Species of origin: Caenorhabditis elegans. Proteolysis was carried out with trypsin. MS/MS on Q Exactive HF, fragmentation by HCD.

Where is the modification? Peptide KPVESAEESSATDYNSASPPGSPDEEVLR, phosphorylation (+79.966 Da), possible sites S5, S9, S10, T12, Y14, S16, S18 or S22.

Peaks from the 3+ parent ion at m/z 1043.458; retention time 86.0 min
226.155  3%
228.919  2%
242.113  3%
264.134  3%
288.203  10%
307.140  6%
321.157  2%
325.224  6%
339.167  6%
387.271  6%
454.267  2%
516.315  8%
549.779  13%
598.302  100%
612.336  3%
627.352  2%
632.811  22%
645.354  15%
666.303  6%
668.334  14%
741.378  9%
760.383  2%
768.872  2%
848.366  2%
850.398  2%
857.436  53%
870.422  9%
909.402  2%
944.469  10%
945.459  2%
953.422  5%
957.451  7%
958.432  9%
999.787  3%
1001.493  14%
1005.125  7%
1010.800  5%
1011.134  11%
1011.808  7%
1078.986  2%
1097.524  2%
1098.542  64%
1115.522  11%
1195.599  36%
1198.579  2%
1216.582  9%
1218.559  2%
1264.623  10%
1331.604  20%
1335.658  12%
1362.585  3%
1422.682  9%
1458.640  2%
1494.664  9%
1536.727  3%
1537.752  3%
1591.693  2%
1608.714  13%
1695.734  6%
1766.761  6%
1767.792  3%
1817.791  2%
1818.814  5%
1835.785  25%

The site is S18, and the peptide is written KPVESAEESSATDYNSAS[Phospho]PPGSPDEEVLR. S18 accounts for y12+ at 1362.585, b16+ at 1695.734 and b17+ at 1766.761, which S16 cannot do. When tested against b14+ at 1494.664, b15+ at 1608.714 and b17+ at 1766.761, the placement at S18 holds and the placement at Y14 does not. The modification must be on S18, not on S22, to fit y11++ at 598.302, y10+ at 1098.542 and y11+ at 1195.599.

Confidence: confident
Fragment matches: 226.155 [b2+] | 242.113 [int. PGS] | 288.203 [y2+] | 325.224 [b3+] | 339.167 [int. PPGS] | 387.271 [y3+] | 454.267 [b4+] | 516.315 [y4+] | 549.779 [y10++] | 598.302 [y11++] | 612.336 [b6+] | 627.352 [y5-H2O+] | 632.811 [y12-H3PO4++] | 645.354 [y5+] | 666.303 [b13++] | 668.334 [y13-H3PO4++] | 741.378 [b7+] | 760.383 [y6+] | 768.872 [y15-H3PO4++] | 848.366 [b16++] | 850.398 [y16-H3PO4++] | 857.436 [y7+] | 870.422 [b8+] | 944.469 [y8+] | 957.451 [b9+] | 958.432 [y18-H3PO4++] | 1001.493 [y9+] | 1010.800 [precursor-H3PO4+++] | 1011.134 [precursor-H3PO4+++ M+1] | 1097.524 [b11-H2O+] | 1098.542 [y10+] | 1115.522 [b11+] | 1195.599 [y11+] | 1216.582 [b12+] | 1264.623 [y12-H3PO4+] | 1331.604 [b13+] | 1335.658 [y13-H3PO4+] | 1362.585 [y12+] | 1422.682 [y14-H3PO4+] | 1494.664 [b14+] | 1536.727 [y15-H3PO4+] | 1591.693 [b15-NH3+] | 1608.714 [b15+] | 1695.734 [b16+] | 1766.761 [b17+] | 1835.785 [b18-H3PO4+]